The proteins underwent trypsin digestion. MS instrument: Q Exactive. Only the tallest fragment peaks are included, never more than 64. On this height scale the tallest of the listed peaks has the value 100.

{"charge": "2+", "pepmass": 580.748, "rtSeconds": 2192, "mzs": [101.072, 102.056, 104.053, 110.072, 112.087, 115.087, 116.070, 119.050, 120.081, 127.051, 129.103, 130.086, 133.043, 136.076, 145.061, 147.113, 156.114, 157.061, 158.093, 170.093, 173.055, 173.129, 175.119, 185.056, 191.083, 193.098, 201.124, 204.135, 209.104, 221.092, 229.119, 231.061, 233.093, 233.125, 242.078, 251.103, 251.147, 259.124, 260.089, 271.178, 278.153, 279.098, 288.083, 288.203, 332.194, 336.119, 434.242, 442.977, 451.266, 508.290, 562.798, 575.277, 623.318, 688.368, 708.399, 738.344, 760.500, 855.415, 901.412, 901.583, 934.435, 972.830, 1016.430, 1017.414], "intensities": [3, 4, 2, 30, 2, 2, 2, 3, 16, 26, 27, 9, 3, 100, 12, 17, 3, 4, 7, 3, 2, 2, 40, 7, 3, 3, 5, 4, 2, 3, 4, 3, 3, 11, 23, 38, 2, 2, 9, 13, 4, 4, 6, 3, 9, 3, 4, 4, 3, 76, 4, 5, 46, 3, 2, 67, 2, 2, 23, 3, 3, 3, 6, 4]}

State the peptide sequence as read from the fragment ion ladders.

The precursor's neutral mass is 1159.481 Da, given m/z 580.748 and charge 2+.

y series, reading in from the C-terminus, initial value water plus a proton (19.018):
y1 175.119: +156.101 = R
y2 288.203: +113.084 = L/I
y3 451.266: +163.063 = Y
y4 508.290: +57.024 = G
y5 623.318: +115.028 = D
y6 738.344: +115.026 = D
y7 901.412: +163.068 = Y
y8 1016.430: +115.018 = D
From the last y ion to the whole peptide (MH+): 144.06 = a gap consistent with G + S

The b series goes from the N-terminus, and its starting value is a proton (1.007):
b2 145.061: +144.054 = a gap consistent with G + S
b3 260.089: +115.028 = D

These steps get as far as [144.054 Da]DYDDGYLR, leaving the gaps open. I and L are not distinguished.

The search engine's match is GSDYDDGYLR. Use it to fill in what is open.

GS accounts for the 144.054 gap (calc. 144.053).
Total: 1159.478 Da calculated, 1159.481 Da from the precursor.

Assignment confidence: 99%
Assignments:
175.119,y1
288.203,y2
451.266,y3
508.290,y4
623.318,y5
738.344,y6
901.412,y7
1016.430,y8
145.061,b2
260.089,b3
158.093,y1-NH3
271.178,y2-NH3
434.242,y3-NH3
127.051,b2-H2O
242.078,b3-H2O
173.055,int. DG
193.098,int. GY-CO
221.092,int. GY
231.061,int. DD
251.103,int. DY-CO
279.098,int. DY
288.083,int. DDG
336.119,int. DGY
112.087,imm R-NH3
136.076,imm Y